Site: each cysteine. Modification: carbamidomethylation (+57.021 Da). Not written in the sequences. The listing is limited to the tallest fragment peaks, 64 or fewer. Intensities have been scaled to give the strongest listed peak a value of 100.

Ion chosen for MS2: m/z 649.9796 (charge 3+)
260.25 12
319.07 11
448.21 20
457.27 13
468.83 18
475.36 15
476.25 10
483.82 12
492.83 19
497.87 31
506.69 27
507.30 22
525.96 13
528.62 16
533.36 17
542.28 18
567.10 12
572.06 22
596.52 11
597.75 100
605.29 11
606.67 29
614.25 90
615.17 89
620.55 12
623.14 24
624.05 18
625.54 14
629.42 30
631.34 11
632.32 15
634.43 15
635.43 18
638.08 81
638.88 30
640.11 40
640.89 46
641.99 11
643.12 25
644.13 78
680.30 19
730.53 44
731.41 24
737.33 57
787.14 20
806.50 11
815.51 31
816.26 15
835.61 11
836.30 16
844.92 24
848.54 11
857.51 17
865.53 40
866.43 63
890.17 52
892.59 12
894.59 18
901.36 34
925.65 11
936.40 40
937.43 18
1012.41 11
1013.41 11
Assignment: CGTGLASHEVAQGYQEIK
Confidence in the match: firm
Competing matches: none found
Modifications: only the fixed ones
Molecular formula: C82H130N24O29S
Calculated monoisotopic mass: 1946.9156 Da
Mass error: +0.7 ppm
Bonds covered: 12 of 17
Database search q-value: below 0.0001
Source protein: Isoleucine--tRNA ligase (ileS, A0AAC9W1N0)
Position in protein: 186-203
Taxon: Eubacterium limosum
Precursor neutral mass: 1946.917 Da
Order taken from the database: A6-E9, Y14-E16
Peak identities: 260.25 [y2] | 319.07 [b3] | 457.27 [b9²⁺] | 468.83 [y8²⁺] | 497.87 [b10-H2O²⁺] | 506.69 [b10²⁺] | 533.36 [b11-H2O²⁺] | 542.28 [b11²⁺ or b6-H2O] | 644.13 [precursor-H2O³⁺] | 680.30 [y5] | 730.53 [y13²⁺] | 737.33 [y6] | 787.14 [y14²⁺] | 815.51 [y15²⁺] | 844.92 [b16²⁺] | 865.53 [y7] | 866.43 [y16²⁺] | 894.59 [y17²⁺] | 901.36 [b17²⁺] | 936.40 [y8] | 937.43 [y8 isotope] | 1012.41 [b10]

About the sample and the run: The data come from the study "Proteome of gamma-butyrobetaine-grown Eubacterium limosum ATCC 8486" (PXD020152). The sample comes from Eubacterium limosum. Sample details: strain: ATCC 8486; genome: CP019962.1; material: cells; treatment: gamma-butyrobetaine as growth substrate; dose: 50 mM; medium: defined anaerobic low salt medium. Peptides were generated by digestion with trypsin. These spectra were measured on Orbitrap Fusion. Fragment m/z values are accurate only to about 0.5.